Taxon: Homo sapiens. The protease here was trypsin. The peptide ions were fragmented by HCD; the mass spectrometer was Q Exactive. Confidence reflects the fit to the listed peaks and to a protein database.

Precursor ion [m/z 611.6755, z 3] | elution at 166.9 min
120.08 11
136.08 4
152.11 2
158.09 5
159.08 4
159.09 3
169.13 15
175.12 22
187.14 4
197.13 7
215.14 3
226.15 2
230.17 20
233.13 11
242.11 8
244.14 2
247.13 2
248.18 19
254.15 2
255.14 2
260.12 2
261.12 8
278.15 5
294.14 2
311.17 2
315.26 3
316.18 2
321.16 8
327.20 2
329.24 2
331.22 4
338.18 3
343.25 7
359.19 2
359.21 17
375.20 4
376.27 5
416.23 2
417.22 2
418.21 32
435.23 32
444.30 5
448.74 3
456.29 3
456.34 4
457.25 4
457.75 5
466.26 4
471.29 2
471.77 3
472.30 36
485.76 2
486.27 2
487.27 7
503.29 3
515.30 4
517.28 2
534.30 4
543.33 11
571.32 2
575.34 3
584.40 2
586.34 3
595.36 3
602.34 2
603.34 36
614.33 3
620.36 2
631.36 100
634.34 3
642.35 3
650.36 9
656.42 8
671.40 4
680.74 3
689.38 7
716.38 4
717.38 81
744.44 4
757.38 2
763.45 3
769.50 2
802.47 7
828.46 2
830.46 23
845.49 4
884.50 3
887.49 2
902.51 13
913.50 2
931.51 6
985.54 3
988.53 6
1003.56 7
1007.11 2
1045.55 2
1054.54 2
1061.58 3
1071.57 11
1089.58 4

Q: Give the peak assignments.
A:
  175.12 y(1) +R
  338.18 y(2) +Y
  435.23 y(3) +P
  534.30 y(4) +V
  631.36 y(5) +P
  316.18 y(5)^2
  744.44 y(6) +I
  845.49 y(7) +T
  902.51 y(8) +G
  1003.56 y(9) +T
  359.21 b(1) +[TMT6plex]-E
  472.30 b(2) +L
  603.34 b(3) +M
  717.38 b(4) +N
  830.46 b(5) +L
  931.51 b(6) +T
  988.53 b(7) +G
  1089.58 b(8) +T
  158.09 y(1)-NH3
  321.16 y(2)-NH3
  417.22 y(3)-H2O
  418.21 y(3)-NH3
  517.28 y(4)-NH3
  614.33 y(5)-NH3
  828.46 y(7)-NH3
  884.50 y(8)-H2O
  985.54 y(9)-H2O
  913.50 b(6)-H2O
  1071.57 b(8)-H2O
  331.22 a(1)
  444.30 a(2)
  575.34 a(3)
  689.38 a(4)
  802.47 a(5)
  1061.58 a(8)
  159.08 internal TG
  169.13 internal PV-CO
  187.14 internal LT-CO
  197.13 internal PV
  215.14 internal LT
  233.13 internal PY-CO
  242.11 internal TGT-H2O
  260.12 internal TGT
  261.12 internal PY
  136.08 Y immonium
  230.17 cleaved tag

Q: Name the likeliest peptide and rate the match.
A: [TMT6plex]-ELMNLTGTIPVPYR
Posterior probability: 99%
Runners-up: n/a

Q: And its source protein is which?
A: Tumor susceptibility gene 101 protein (TSG101, Q99816), residues 51 to 64.

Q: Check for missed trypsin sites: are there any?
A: Count: 0.